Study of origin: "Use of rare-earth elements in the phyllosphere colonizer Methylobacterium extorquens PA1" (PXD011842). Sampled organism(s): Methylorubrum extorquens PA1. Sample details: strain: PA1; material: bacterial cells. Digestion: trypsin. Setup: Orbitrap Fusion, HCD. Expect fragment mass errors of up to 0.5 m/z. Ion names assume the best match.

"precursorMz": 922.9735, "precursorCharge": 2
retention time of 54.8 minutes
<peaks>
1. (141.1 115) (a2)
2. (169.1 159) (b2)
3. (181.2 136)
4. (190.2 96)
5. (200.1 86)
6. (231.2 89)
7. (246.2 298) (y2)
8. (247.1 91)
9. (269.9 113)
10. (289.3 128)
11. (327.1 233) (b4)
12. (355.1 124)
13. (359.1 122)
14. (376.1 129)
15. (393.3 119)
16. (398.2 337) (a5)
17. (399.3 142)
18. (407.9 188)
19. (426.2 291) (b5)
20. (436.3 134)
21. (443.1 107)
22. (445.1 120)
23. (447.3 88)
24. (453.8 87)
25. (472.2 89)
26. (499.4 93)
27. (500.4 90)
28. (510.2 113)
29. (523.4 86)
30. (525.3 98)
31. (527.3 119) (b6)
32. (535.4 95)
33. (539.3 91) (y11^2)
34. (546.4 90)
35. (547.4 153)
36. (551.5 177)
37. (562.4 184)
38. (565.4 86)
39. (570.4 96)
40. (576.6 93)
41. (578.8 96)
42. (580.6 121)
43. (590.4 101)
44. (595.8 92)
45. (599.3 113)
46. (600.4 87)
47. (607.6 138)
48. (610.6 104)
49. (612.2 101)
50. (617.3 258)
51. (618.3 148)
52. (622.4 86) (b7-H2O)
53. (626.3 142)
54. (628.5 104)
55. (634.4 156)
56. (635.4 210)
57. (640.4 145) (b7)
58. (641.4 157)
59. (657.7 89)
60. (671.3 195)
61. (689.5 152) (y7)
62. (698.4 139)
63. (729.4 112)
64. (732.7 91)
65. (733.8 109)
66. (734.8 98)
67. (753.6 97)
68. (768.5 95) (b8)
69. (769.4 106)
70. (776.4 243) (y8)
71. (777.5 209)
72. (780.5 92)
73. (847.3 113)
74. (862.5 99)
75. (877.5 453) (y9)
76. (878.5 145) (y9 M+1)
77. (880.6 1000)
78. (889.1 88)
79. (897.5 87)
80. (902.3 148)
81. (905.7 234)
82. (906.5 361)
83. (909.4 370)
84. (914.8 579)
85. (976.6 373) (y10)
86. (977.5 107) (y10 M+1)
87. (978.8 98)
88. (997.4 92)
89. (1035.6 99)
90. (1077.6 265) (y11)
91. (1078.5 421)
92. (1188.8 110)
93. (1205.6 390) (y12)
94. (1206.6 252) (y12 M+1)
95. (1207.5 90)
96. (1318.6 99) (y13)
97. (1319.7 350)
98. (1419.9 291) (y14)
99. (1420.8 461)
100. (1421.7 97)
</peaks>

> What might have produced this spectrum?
{"APTGVTLQTVTSGAAEDAR": "98%"}

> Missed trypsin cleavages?
Count: 0.

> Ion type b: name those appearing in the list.
b2, b4, b5, b6, b7 and b8.

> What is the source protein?
Protein meaA (KEC54_01200, A0AAX3WFR7), residues 499 to 517.